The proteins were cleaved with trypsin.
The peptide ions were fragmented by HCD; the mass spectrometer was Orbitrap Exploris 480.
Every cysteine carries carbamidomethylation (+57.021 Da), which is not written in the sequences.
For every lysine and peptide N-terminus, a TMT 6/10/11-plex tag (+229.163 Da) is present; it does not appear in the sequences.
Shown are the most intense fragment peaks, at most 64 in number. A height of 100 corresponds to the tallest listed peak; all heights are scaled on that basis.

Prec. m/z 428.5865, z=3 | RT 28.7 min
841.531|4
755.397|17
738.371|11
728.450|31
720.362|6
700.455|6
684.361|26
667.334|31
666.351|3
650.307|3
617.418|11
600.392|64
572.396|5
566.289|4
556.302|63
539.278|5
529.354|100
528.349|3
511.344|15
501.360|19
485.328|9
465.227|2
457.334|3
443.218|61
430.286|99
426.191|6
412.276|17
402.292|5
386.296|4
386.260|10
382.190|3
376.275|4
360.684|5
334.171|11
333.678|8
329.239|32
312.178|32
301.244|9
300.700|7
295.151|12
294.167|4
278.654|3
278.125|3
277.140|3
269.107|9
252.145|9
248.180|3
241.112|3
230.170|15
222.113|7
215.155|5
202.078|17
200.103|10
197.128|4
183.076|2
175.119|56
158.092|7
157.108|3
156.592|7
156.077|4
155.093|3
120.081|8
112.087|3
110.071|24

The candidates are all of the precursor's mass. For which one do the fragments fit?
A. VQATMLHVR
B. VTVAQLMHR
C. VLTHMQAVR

Answer: B
b and y ions matched to peaks: 2 for A, 15 for B and 2 for C.

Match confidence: almost certain, 99%
Assigned peaks:
- 529.35: b3
- 430.29: b2
- 600.39: b4
- 556.30: y4
- 443.22: y3
- 175.12: y1
- 312.18: y2
- 329.24: b1
- 728.45: b5
- 667.33: y5-NH3
- 684.36: y5
- 110.07: imm(H)
- 501.36: a3
- 755.40: y6
- 412.28: b2-H2O
- 511.34: b3-H2O
- 230.17: whole tag
- 295.15: y2-NH3
- 738.37: y6-NH3
- 334.17: y5-NH3²⁺
- 200.10: internal AQ
- 269.11: internal MH
- 301.24: a1
- 156.59: y2²⁺
- 158.09: y1-NH3
- 222.11: y3²⁺
- 426.19: y3-NH3
- 700.46: a5
- 572.40: a4
- 402.29: a2
- 539.28: y4-NH3
- 294.17: y2-H2O
- 841.53: b6
- 112.09: imm(R-NH3)
- 278.65: y4²⁺
- 382.19: internal LMH
- 241.11: internal MH-CO
- 157.11: y1-H2O